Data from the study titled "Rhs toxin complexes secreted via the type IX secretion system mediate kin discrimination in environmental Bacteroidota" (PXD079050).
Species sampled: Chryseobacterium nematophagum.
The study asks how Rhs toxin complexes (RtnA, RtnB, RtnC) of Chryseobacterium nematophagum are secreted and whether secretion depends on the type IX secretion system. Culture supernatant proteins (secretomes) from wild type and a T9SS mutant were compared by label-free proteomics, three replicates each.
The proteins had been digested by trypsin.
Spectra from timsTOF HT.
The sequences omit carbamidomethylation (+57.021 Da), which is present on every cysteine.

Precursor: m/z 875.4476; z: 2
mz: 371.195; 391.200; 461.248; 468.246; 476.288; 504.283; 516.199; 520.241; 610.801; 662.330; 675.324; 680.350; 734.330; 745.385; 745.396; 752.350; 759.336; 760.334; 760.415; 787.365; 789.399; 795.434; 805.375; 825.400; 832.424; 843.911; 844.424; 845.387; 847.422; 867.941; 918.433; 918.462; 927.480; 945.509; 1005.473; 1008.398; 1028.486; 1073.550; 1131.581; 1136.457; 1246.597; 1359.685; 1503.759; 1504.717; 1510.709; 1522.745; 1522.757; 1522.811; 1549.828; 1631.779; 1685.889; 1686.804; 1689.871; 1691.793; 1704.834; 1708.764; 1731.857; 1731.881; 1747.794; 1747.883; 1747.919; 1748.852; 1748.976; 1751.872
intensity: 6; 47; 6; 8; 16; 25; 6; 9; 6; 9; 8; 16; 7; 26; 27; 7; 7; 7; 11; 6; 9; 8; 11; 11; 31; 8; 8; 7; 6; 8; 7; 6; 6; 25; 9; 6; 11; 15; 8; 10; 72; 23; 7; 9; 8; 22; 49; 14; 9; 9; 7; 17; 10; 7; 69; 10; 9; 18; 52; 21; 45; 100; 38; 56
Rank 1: VQYLN[Deamidated]GELSPEQIMK
Assignment confidence: secure, 99%
Modifications: deamidation on N5 | Molecular formula: C77H124N18O26S | Calculated mass: 1748.8655 Da | Precursor mass error: +8.7 ppm | Matched intensity: 33% | Cleavages seen: 7 of 14 | Order taken from the database: V1-Q2, G6-E7, P10-K15
What each peak is: internal EQI (371.195), b3 (391.200), internal PEQI (468.246), a4 (476.288), b4 (504.283), internal QYLN[Deamidated] (520.241), y12^2+ (680.350), y6 (745.396), b7-18 (787.365), b7 (805.375), y7 (832.424), b8 (918.462), y8 (945.509), b9 (1005.473), y10 (1131.581), y11 (1246.597), y12 (1359.685), y13-18 (1504.717), y13 (1522.745)